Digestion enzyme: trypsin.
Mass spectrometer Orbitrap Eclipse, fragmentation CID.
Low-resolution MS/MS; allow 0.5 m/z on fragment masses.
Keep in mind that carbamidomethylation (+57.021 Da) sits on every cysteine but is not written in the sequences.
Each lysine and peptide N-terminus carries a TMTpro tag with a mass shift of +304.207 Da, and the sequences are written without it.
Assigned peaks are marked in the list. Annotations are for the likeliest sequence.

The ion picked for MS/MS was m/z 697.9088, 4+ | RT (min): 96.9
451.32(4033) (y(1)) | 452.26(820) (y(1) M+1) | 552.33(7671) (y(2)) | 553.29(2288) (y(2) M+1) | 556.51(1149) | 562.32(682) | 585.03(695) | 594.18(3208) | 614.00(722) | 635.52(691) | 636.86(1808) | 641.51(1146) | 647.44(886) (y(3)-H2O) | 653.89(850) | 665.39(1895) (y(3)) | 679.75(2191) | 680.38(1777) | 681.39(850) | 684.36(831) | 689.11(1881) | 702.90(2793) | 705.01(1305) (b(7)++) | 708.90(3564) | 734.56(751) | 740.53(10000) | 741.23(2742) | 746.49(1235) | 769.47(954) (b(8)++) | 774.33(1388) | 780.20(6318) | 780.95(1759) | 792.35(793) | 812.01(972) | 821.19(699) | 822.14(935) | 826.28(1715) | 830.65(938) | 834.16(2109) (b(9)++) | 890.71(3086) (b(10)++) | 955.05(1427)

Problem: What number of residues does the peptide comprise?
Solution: It has 16 residues.

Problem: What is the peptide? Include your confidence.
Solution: SEIQTLKEEIEQSLTK
Assignment confidence: high

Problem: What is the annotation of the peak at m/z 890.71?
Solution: At m/z 890.71 the ion is b(10)++, which denotes the first 10 residues (SEIQTLKEEI), charge 2+.

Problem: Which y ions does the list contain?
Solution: y1, y2 and y3.